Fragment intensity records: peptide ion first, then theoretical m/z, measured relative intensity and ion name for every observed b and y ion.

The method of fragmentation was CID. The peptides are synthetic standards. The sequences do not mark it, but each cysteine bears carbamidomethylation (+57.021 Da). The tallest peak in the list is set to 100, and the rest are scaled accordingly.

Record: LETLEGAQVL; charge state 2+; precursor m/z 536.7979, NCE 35
231.170 <18> "y2+"
243.134 <15> "b2+"
344.182 <9> "b3+"
359.229 <45> "y3+"
430.266 <15> "y4+"
457.266 <100> "b4+"
487.287 <64> "y5+"
586.308 <70> "b5+"
616.330 <33> "y6+"
643.330 <12> "b6+"
714.367 <61> "b7+"
729.414 <9> "y7+"
830.462 <9> "y8+"
842.425 <48> "b8+"
941.494 <94> "b9+"
959.504 <3> "y9+"

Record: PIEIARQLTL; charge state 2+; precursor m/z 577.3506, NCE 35
211.144 <12> "b2+"
233.150 <15> "y2+"
340.187 <14> "b3+"
346.234 <2> "y3+"
404.737 <10> "b7++"
407.761 <1> "y7++"
453.271 <14> "b4+"
461.279 <19> "b8++"
474.292 <3> "y4+"
511.803 <100> "b9++"
524.308 <7> "b5+"
528.824 <3> "y9++"
630.393 <10> "y5+"
680.409 <7> "b6+"
701.430 <19> "y6+"
808.468 <7> "b7+"
814.515 <17> "y7+"
921.552 <39> "b8+"
943.557 <36> "y8+"
1022.599 <5> "b9+"
1056.641 <2> "y9+"

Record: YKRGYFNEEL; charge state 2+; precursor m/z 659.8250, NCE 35
261.145 <1> "y2+"
292.166 <2> "b2+"
390.187 <1> "y3+"
408.214 <1> "b6++"
448.267 <7> "b3+"
465.235 <5> "b7++"
504.230 <3> "y4+"
505.288 <2> "b4+"
514.246 <1> "y8++"
529.756 <26> "b8++"
578.293 <5> "y9++"
594.278 <100> "b9++"
651.298 <25> "y5+"
668.352 <7> "b5+"
815.420 <16> "b6+"
929.463 <12> "b7+"
1027.484 <8> "y8+"
1058.505 <14> "b8+"
1187.548 <2> "b9+"

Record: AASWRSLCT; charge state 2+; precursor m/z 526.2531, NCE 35
230.114 <4> "b3+"
280.096 <38> "y2+"
386.709 <4> "b7++"
393.180 <4> "y3+"
411.700 <4> "y6++"
416.193 <4> "b4+"
455.216 <62> "y7++"
466.724 <100> "b8++"
480.212 <10> "y4+"
490.735 <8> "y8++"
572.294 <15> "b5+"
636.313 <15> "y5+"
659.326 <6> "b6+"
772.410 <60> "b7+"
822.393 <10> "y6+"
909.425 <21> "y7+"
932.441 <13> "b8+"

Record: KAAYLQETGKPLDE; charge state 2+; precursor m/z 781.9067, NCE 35
263.087 <3> "y2+"
271.176 <2> "b3+"
376.171 <2> "y3+"
434.240 <7> "b4+"
473.224 <57> "y4+"
545.798 <2> "b10++"
547.324 <18> "b5+"
594.325 <6> "b11++"
601.319 <9> "y5+"
646.822 <2> "y11++"
650.867 <17> "b12++"
658.341 <21> "y6+"
675.382 <13> "b6+"
708.380 <96> "b13++"
717.859 <14> "y13++"
759.388 <25> "y7+"
804.425 <19> "b7+"
888.431 <16> "y8+"
905.473 <20> "b8+"
962.494 <13> "b9+"
1016.490 <11> "y9+"
1090.589 <100> "b10+"
1129.573 <18> "y10+"
1292.637 <8> "y11+"
1300.726 <3> "b12+"
1363.674 <11> "y12+"
1434.711 <11> "y13+"

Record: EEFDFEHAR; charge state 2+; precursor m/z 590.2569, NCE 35
175.119 <5> "y1+"
246.156 <16> "y2+"
256.632 <2> "y4++"
259.092 <11> "b2+"
330.167 <21> "y5++"
383.215 <44> "y3+"
387.680 <24> "y6++"
406.161 <3> "b3+"
461.214 <100> "y7++"
467.682 <4> "b7++"
503.201 <29> "b8++"
512.258 <47> "y4+"
521.188 <8> "b4+"
525.736 <17> "y8++"
659.326 <60> "y5+"
668.256 <4> "b5+"
774.353 <47> "y6+"
797.299 <4> "b6+"
921.421 <45> "y7+"
934.358 <7> "b7+"
1005.395 <9> "b8+"
1050.464 <21> "y8+"

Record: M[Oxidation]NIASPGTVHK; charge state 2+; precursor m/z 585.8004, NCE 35
262.086 <22> "b2+"
284.172 <6> "y2+"
375.170 <71> "b3+"
383.240 <4> "y3+"
446.207 <16> "b4+"
455.261 <2> "y9++"
484.288 <2> "y4+"
512.283 <2> "y10++"
512.748 <5> "b10++"
533.239 <11> "b5+"
541.309 <5> "y5+"
638.362 <51> "y6+"
725.394 <43> "y7+"
788.361 <2> "b8+"
796.431 <100> "y8+"
887.429 <4> "b9+"
909.515 <17> "y9+"
1023.558 <2> "y10+"
1024.488 <8> "b10+"

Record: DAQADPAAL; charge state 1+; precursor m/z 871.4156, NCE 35
315.130 <2> "b3+"
371.229 <29> "y4+"
386.167 <1> "b4+"
486.256 <7> "y5+"
501.194 <7> "b5+"
557.293 <3> "y6+"
669.284 <21> "b7+"
685.352 <5> "y7+"
740.321 <100> "b8+"

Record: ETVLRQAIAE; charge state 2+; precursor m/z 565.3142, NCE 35
219.098 <51> "y2+"
231.098 <2> "b2+"
330.166 <3> "b3+"
332.182 <10> "y3+"
399.727 <4> "b7++"
400.735 <1> "y7++"
403.219 <4> "y4+"
443.250 <5> "b4+"
450.269 <6> "y8++"
456.269 <19> "b8++"
491.788 <59> "b9++"
500.793 <3> "y9++"
531.277 <7> "y5+"
599.351 <7> "b5+"
687.378 <15> "y6+"
727.410 <4> "b6+"
798.447 <23> "b7+"
800.462 <11> "y7+"
899.531 <7> "y8+"
911.531 <100> "b8+"
982.568 <20> "b9+"

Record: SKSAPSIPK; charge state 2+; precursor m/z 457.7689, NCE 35
147.113 <3> "y1+"
216.134 <30> "b2+"
244.166 <21> "y2+"
303.166 <4> "b3+"
336.190 <2> "b7++"
350.205 <3> "y7++"
357.250 <4> "y3+"
374.203 <7> "b4+"
384.716 <3> "b8++"
414.253 <9> "y8++"
444.282 <5> "y4+"
471.256 <2> "b5+"
541.334 <17> "y5+"
558.288 <3> "b6+"
612.372 <20> "y6+"
671.372 <18> "b7+"
699.404 <100> "y7+"
768.425 <4> "b8+"

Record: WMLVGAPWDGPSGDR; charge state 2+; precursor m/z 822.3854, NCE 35
290.146 <4> "y2+"
318.127 <9> "b2+"
431.211 <14> "b3+"
493.720 <1> "y9++"
530.280 <9> "b4+"
531.252 <5> "y5+"
587.301 <3> "b5+"
588.274 <28> "y6+"
607.283 <1> "y12++"
658.338 <34> "b6+"
663.826 <15> "y13++"
703.301 <6> "y7+"
889.380 <2> "y8+"
941.470 <3> "b8+"
986.433 <100> "y9+"
1056.497 <18> "b9+"
1057.470 <19> "y10+"
1113.519 <2> "b10+"
1114.491 <69> "y11+"
1213.560 <22> "y12+"
1326.644 <9> "y13+"
1469.652 <1> "b14+"

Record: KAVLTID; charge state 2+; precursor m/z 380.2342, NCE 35
134.045 <29> "y1+"
200.139 <1> "b2+"
247.129 <15> "y2+"
299.208 <12> "b3+"
313.715 <8> "b6++"
348.177 <14> "y3+"
412.292 <19> "b4+"
461.261 <12> "y4+"
513.340 <28> "b5+"
560.329 <2> "y5+"
626.424 <100> "b6+"

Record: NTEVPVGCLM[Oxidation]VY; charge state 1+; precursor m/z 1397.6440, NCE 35
640.330 <1> "b6+"
758.321 <6> "y6+"
857.382 <3> "b8+"
954.442 <100> "y8+"
970.466 <5> "b9+"
1053.511 <15> "y9+"
1117.502 <10> "b10+"
1182.553 <2> "y10+"
1216.570 <33> "b11+"
1283.601 <1> "y11+"